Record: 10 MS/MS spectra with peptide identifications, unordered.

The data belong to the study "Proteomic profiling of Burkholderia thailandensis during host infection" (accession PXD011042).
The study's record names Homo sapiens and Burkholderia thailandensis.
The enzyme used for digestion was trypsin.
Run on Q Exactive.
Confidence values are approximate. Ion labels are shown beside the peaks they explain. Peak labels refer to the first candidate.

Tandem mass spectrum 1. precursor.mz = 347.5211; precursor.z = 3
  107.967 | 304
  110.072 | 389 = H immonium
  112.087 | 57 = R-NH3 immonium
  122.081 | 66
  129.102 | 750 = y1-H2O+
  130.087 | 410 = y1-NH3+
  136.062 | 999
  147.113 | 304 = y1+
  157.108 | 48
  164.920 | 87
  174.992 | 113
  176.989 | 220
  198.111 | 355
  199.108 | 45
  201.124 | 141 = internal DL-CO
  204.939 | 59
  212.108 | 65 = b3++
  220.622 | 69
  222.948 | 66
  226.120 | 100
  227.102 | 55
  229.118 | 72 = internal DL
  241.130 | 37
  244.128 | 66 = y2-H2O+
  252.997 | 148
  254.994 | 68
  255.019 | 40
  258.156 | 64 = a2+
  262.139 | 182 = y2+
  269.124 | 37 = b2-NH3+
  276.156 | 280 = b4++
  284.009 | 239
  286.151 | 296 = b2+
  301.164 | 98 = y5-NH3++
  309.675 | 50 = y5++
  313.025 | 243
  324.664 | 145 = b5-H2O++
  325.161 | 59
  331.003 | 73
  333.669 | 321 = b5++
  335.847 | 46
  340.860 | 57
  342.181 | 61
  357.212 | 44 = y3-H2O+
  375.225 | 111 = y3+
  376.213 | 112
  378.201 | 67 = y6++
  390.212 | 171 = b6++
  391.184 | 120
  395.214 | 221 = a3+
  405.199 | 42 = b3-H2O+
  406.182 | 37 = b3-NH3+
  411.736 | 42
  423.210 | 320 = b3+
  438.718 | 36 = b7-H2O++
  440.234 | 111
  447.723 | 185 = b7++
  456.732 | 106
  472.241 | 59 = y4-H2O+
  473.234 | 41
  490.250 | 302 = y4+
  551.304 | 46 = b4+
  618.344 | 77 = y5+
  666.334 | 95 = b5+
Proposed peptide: REHKDLDK
Confidence: secure
PTMs: none; Explained intensity: 57%; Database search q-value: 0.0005; From protein: Alkyl hydroperoxide reductase C (C7S16_1087, A0AAW9CZJ1); Taxon: Burkholderia thailandensis

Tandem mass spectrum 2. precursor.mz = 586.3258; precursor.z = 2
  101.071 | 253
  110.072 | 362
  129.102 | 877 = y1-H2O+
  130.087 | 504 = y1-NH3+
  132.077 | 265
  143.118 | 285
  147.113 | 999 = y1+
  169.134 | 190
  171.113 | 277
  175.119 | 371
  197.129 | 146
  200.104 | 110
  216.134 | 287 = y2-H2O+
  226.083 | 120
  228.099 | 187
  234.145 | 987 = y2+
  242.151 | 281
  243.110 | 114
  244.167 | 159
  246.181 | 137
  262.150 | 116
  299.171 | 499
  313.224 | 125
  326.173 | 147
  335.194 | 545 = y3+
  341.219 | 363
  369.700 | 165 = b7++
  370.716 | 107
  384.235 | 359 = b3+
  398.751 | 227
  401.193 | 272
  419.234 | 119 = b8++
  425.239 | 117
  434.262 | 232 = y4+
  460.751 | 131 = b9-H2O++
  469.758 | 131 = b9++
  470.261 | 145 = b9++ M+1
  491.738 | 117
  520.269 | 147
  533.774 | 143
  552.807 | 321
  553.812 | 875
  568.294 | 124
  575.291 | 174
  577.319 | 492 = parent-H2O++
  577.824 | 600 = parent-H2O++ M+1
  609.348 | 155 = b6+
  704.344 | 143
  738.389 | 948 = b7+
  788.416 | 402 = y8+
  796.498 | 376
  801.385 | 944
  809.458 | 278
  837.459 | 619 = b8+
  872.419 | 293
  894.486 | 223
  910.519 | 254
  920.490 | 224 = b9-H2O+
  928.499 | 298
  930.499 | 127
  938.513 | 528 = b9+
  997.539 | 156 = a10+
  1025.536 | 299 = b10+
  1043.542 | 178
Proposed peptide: INRPGAEVTSK
Confidence: secure
PTMs: none; Explained intensity: 49%; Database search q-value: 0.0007; From protein: Transmembrane protein (C7S16_6405, A0AAW9CY04); Taxon: Burkholderia thailandensis

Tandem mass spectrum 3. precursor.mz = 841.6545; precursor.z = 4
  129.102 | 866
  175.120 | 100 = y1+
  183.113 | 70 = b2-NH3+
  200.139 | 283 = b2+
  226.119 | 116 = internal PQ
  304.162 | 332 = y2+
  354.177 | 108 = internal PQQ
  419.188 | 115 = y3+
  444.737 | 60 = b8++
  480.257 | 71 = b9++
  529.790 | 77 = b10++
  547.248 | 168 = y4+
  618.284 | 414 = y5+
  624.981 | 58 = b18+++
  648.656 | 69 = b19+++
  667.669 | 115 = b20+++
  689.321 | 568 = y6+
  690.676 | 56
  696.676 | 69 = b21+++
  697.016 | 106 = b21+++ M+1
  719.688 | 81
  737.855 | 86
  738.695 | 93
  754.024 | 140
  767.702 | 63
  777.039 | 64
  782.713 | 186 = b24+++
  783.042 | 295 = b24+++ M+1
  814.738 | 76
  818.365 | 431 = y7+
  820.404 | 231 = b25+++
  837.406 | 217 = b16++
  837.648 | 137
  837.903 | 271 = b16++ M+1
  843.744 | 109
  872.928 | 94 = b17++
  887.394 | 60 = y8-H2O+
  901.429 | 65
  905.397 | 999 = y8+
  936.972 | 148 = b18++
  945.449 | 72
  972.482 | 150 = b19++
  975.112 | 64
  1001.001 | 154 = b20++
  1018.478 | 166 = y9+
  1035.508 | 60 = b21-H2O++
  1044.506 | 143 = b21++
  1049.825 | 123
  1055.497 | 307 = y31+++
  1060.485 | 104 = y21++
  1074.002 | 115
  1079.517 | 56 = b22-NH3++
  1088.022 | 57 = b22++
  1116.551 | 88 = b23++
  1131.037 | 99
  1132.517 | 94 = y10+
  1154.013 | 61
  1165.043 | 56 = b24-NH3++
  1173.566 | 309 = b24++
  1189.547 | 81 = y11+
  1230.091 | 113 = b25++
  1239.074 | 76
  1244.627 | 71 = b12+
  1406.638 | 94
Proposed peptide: AKPQQPTHAVADTRGDAQAGSSGNLSEAAQDER
Confidence: secure
PTMs: none; Explained intensity: 76%; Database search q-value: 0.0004; From protein: DUF4148 domain-containing protein (BTH_II0374, Q2T8C5); Taxon: Burkholderia thailandensis

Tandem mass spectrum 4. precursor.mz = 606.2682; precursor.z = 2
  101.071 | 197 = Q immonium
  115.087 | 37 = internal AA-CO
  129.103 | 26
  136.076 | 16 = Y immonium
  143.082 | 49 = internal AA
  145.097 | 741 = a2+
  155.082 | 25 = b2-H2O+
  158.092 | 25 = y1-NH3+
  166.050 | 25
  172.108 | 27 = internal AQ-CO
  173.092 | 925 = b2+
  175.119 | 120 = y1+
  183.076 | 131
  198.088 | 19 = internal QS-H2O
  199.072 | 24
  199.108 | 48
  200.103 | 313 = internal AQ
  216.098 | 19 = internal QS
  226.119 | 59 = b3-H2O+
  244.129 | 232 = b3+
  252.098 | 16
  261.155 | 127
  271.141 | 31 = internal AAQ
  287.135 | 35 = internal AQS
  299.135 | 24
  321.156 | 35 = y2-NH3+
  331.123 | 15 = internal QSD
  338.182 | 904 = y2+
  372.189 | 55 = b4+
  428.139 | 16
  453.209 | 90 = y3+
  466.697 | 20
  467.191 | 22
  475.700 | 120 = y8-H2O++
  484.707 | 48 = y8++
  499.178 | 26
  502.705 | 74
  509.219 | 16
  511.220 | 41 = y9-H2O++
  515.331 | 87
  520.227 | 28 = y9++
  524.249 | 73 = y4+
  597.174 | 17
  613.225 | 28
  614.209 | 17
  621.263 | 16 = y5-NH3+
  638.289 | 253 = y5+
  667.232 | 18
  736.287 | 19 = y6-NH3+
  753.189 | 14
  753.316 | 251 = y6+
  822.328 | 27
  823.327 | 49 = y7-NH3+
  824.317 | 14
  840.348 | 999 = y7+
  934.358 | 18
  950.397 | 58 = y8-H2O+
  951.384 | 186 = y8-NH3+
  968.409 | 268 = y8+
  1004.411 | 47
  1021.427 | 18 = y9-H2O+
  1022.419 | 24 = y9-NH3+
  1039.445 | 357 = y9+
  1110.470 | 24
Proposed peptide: TAAQSDNADYR
Confidence: secure
PTMs: none; Explained intensity: 88%; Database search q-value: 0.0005; From protein: DUF4136 domain-containing protein (C7S16_0334, A0AAW9D1F0); Taxon: Burkholderia thailandensis

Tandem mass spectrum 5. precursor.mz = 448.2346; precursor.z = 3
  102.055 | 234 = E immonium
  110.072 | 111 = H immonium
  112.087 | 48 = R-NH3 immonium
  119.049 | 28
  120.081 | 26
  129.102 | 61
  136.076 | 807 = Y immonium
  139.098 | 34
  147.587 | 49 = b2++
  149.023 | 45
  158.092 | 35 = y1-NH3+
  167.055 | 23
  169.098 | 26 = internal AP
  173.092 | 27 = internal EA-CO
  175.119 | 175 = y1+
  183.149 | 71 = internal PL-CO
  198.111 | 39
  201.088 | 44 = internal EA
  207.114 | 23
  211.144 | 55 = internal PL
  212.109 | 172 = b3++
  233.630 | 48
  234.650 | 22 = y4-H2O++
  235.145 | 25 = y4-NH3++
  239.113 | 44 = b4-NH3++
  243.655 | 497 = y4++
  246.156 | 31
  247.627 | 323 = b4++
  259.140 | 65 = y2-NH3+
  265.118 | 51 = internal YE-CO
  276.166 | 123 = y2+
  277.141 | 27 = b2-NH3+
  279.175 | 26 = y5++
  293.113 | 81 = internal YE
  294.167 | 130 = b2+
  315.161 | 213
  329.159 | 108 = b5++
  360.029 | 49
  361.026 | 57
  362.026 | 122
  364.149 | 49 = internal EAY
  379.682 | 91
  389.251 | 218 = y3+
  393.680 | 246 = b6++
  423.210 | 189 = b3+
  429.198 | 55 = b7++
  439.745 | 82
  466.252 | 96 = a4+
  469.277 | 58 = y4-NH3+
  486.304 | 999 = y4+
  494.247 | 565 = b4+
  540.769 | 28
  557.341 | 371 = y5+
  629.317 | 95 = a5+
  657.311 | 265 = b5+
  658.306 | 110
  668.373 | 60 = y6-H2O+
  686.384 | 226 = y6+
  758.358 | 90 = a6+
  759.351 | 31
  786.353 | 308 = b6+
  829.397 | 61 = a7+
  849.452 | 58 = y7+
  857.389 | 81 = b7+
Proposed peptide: RHEAYEAPLTR
Confidence: secure
PTMs: none; Explained intensity: 87%; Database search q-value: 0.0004; From protein: Glutamate synthase, NADH/NADPH, small subunit domain protein (gltD, A0AAW9D6J4); Taxon: Burkholderia thailandensis

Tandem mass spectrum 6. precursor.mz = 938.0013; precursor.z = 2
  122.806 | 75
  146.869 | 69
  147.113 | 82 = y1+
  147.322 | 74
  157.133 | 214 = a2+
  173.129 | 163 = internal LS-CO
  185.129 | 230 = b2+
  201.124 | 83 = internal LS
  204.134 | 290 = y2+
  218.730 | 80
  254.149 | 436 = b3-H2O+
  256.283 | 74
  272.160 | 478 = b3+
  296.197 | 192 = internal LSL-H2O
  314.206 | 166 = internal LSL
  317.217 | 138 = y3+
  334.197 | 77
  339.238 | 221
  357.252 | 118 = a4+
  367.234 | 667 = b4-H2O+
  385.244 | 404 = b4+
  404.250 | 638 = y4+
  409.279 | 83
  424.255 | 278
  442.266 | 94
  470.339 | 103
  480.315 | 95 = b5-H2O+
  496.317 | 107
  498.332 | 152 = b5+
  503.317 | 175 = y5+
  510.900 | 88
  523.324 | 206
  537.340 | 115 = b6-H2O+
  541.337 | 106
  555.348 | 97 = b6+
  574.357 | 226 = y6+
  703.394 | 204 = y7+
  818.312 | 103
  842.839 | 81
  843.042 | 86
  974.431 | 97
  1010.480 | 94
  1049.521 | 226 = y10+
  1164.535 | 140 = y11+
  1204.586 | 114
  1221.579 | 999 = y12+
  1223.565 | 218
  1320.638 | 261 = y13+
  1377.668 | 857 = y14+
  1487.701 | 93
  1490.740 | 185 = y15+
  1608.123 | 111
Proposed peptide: ALSLLGVGDSQMEAVSLGK
Confidence: secure
PTMs: none; Explained intensity: 75%; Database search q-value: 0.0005; From protein: Peptidoglycan-associated lipoprotein (pal, A0AAW9D4J5); Taxon: Burkholderia thailandensis

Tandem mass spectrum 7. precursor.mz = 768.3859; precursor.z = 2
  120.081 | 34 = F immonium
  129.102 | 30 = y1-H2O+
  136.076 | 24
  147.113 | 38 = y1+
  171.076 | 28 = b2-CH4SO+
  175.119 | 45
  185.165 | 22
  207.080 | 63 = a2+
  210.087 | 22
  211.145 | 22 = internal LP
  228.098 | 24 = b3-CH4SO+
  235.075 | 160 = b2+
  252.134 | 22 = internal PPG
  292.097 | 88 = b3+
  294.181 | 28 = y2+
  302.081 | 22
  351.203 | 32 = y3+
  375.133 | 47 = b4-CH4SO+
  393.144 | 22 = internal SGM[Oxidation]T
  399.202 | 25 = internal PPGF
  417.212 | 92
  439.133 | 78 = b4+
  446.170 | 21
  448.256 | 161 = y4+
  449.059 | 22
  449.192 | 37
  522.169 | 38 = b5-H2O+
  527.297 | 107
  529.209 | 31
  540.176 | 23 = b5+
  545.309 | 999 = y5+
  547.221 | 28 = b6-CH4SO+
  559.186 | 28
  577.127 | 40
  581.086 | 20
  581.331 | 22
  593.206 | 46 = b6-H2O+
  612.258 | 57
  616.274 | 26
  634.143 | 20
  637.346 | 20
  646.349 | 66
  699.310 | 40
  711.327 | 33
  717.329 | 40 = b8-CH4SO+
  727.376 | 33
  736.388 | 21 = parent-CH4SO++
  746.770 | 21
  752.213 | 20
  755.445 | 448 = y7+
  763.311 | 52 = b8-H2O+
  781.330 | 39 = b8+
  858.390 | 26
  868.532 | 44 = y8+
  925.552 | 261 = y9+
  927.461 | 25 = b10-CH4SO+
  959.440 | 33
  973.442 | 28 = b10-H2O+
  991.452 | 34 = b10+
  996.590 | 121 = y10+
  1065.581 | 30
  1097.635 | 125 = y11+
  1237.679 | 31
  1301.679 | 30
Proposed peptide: M[Oxidation]SGM[Oxidation]TAGLPLPPGFK
Confidence: secure
PTMs: oxidation on M1 and oxidation on M4; Explained intensity: 76%; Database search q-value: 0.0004; From protein: Nucleoid-associated protein BTH_I2220 (BTH_I2220, Q2SWF8); Taxon: Burkholderia thailandensis

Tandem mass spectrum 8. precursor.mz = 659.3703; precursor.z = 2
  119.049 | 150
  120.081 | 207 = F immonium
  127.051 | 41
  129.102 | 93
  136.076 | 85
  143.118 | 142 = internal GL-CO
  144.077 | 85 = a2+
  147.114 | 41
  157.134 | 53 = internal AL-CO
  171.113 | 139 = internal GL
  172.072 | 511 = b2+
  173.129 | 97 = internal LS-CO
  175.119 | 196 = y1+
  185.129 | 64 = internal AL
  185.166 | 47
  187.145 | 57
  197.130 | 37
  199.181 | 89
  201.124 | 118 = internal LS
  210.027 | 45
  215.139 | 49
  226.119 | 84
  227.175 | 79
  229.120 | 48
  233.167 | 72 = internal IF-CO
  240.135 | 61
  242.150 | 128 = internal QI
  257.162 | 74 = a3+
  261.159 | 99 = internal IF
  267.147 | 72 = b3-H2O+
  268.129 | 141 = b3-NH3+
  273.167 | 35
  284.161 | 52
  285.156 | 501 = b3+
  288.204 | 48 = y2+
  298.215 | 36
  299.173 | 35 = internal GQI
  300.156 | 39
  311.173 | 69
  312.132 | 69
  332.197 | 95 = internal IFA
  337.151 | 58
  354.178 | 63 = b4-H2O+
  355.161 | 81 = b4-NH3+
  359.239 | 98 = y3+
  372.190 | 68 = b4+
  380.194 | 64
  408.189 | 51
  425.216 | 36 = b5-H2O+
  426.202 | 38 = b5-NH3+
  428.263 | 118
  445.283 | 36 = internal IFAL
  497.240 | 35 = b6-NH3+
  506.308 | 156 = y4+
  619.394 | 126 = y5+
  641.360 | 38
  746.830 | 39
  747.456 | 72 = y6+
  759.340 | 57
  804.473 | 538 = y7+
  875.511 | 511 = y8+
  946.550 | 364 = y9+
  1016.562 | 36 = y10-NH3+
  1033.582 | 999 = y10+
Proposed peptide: NGLSAAGQIFALR
Confidence: secure
PTMs: none; Explained intensity: 78%; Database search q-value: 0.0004; From protein: DUF4231 domain-containing protein (C7S16_5317, A0AAW9CQA4); Taxon: Burkholderia thailandensis

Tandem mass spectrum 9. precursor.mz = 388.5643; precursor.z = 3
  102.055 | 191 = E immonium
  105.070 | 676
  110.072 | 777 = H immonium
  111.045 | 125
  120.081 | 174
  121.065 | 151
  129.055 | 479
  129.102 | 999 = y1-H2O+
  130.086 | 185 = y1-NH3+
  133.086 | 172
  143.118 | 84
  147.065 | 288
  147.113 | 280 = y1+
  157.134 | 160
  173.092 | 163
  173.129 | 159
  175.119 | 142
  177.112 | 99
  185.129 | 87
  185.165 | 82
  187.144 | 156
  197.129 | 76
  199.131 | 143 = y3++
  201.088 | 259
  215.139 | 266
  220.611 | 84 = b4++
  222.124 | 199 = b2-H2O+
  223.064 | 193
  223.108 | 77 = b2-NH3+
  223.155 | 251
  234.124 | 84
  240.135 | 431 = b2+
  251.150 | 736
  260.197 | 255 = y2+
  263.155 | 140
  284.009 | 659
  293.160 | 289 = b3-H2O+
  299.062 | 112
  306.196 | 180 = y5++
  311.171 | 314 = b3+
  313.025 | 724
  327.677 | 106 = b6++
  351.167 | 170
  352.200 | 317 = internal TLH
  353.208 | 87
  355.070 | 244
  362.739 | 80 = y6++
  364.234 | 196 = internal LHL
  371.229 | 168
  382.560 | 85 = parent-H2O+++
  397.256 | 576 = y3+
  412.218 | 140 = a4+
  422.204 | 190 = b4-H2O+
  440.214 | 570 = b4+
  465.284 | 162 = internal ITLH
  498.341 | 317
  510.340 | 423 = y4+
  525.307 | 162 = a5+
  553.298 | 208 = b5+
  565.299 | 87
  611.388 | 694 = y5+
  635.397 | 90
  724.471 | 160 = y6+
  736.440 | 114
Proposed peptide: [Gln->pyro-Glu]-QKAEITLHLK
Confidence: secure
PTMs: cyclisation to pyroglutamate on the N-terminus; Explained intensity: 52%; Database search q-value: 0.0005; From protein: Ribosome hibernation promoting factor (raiA, A0AAW9D015); Taxon: Burkholderia thailandensis

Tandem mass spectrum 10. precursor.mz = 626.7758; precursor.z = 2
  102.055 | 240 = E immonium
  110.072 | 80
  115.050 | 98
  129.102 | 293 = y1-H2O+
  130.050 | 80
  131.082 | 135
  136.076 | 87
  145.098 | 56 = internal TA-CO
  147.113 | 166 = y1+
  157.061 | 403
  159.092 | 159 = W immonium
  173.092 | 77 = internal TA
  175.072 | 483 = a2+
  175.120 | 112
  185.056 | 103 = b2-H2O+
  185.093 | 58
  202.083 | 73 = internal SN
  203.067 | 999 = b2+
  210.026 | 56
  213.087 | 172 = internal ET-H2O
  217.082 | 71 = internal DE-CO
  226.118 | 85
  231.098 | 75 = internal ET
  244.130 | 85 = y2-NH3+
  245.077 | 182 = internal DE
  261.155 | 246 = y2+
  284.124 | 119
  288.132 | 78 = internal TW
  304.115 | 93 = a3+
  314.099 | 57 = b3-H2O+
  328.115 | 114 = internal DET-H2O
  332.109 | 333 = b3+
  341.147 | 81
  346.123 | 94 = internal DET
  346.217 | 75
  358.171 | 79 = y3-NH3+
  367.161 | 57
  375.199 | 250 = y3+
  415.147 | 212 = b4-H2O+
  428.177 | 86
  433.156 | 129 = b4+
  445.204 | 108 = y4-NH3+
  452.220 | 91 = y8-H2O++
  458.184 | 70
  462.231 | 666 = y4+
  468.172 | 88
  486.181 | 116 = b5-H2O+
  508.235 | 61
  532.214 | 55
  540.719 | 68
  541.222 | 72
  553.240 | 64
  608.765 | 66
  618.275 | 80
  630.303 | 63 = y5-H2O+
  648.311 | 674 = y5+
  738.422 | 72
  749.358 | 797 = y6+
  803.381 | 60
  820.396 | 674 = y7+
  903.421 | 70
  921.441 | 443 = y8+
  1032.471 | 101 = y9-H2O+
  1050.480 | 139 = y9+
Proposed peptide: SDETATWSNNK
Confidence: secure
PTMs: none; Explained intensity: 78%; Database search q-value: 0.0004; From protein: Outer membrane protein assembly factor BamD (yfiO, A0AAW9D3B1); Taxon: Burkholderia thailandensis